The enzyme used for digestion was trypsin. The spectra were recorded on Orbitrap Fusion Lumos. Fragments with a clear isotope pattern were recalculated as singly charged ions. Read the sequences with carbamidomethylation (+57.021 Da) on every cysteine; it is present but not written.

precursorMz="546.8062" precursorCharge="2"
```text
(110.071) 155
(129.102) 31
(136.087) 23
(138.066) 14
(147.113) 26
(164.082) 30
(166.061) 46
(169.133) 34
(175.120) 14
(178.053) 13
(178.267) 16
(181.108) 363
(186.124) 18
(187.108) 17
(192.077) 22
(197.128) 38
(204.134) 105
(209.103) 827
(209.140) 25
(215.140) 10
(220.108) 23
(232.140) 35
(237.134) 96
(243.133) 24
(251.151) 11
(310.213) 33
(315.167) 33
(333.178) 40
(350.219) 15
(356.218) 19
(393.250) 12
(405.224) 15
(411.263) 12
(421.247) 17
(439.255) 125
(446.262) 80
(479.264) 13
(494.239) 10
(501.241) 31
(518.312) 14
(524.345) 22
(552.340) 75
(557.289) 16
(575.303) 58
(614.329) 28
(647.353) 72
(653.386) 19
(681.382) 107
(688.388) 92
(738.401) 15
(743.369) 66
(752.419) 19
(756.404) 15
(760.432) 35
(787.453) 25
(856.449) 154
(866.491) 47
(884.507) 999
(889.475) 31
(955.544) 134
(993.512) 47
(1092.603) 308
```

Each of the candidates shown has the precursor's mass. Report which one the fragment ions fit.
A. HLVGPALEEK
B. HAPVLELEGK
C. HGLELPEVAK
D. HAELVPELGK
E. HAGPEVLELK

Which one? B, HAPVLELEGK. Series b and y, matched ions: 4 for A, 15 for B, 4 for C, 8 for D and 4 for E.

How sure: confident, 99%
Interpreted peaks: imm(H) at 110.071; y1-H2O at 129.102; y1 at 147.113; internal-PV-CO at 169.133; a2 at 181.108; y2-H2O at 186.124; y2-NH3 at 187.108; internal-PV at 197.128; y2 at 204.134; b2 at 209.103; internal-LE-CO at 215.140; internal-LE at 243.133; internal-PVL at 310.213; y3-H2O at 315.167; y3 at 333.178; internal-LEL at 356.218; b4 at 405.224; internal-PVLE at 439.255; y4 at 446.262; b5 at 518.312; internal-PVLEL at 552.340; y5-H2O at 557.289; y5 at 575.303; b6 at 647.353; internal-PVLELE at 681.382; y6 at 688.388; b7 at 760.432; y7 at 787.453; y8-H2O at 866.491; y8 at 884.507; b8 at 889.475; y9 at 955.544; precursor at 1092.603